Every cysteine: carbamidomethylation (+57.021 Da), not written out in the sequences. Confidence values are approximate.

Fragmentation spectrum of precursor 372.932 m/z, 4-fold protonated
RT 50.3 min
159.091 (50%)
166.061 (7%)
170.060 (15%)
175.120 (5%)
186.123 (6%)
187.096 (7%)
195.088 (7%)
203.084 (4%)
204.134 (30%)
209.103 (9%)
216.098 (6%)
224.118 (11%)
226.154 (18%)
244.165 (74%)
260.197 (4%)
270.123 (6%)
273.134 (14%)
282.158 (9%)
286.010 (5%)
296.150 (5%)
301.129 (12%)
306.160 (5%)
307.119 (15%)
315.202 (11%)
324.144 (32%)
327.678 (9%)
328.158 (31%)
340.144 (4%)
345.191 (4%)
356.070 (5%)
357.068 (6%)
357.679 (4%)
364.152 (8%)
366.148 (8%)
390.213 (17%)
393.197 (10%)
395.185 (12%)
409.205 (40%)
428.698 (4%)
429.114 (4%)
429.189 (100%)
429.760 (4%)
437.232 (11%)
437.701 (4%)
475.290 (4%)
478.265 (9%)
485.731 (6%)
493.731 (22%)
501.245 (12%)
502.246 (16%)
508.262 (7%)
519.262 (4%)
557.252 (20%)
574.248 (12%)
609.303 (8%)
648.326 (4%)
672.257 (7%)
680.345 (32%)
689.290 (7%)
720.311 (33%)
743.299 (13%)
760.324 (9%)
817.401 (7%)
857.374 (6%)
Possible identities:
#1 HYGRPMDIEWGK (confidence 99%)
Mods: none; Molecular formula: C67H97N19O18S; Calculated mass: 1487.6980 Da; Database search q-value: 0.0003; Taxon: Cupriavidus metallidurans; Order not shown by the fragments: H1-Y2, G3-D7, G11-K12
Peak assignments: 204.134 y2, 390.213 y3, 301.129 b2, 857.374 b7, 429.189 b7++, 485.731 b8++, 186.123 y2-H2O, 187.096 y3-NH3++, 501.245 y4-H2O, 340.144 b3-H2O, 273.134 a2, 159.091 W immonium
Probable second peptide in the scan: IWHAMYAPK (3+, m/z 372.86): 244.165 y2, 315.202 y3, 437.232 b3, 478.265 y4, 609.303 y5, 680.345 y6, 817.401 y7

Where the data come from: The material is from Cupriavidus metallidurans CH34. Experimental condition: medium: Tris-buffered mineral salt medium with sodium gluconate. The sample was digested using trypsin. Mass spectrometer: Orbitrap Exploris 480. Fragmentation method: HCD.